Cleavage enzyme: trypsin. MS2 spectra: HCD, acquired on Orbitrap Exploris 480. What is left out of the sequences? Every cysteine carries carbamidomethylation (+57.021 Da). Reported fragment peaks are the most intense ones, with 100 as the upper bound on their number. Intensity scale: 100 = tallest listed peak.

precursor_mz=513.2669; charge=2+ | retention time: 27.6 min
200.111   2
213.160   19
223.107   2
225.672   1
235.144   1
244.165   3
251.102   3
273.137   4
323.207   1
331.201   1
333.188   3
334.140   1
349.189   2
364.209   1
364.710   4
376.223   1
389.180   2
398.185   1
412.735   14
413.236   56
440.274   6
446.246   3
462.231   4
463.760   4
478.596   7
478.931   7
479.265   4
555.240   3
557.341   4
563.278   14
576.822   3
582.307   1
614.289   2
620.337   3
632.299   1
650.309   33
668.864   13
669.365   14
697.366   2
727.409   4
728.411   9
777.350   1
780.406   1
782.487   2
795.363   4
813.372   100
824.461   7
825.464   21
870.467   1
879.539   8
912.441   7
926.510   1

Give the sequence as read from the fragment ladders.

The precursor m/z of 513.2669 at charge 2+ translates to a neutral mass of 1024.519 Da.

Take water plus a proton (19.018) as the start and read the y series from the C-terminus:
y ion 333.188: +314.170 = a gap, perhaps K + W
y ion 462.231: +129.043 = E
y ion 563.278: +101.047 = T
y ion 650.309: +87.031 = S
y ion 813.372: +163.063 = Y
y ion 912.441: +99.069 = V
End of the y ladder to MH+: 113.09 = L/I

b series, read from the N-terminus, starting from a proton (1.007):
b2 213.160: +212.153 = a gap, perhaps L/I + V
b3 376.223: +163.063 = Y

So far the sequence reads LVYSTE[gap 314.170], with masses in place of the unread parts. Leu and Ile weigh the same, so both are written L.

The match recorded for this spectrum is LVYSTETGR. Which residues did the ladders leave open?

The gap of 314.170 is TGR, calculated 314.170.
Whole peptide: calculated 1024.519 Da, measured 1024.519.

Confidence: 99%
Matched peaks: 213.160 = b(2), 223.107 = y(4)-NH3^2, 251.102 = internal YS, 273.137 = y(5)-H2O^2, 333.188 = y(3), 376.223 = b(3), 398.185 = y(7)-H2O^2, 462.231 = y(4), 563.278 = y(5), 632.299 = y(6)-H2O, 650.309 = y(6), 795.363 = y(7)-H2O, 813.372 = y(7), 912.441 = y(8)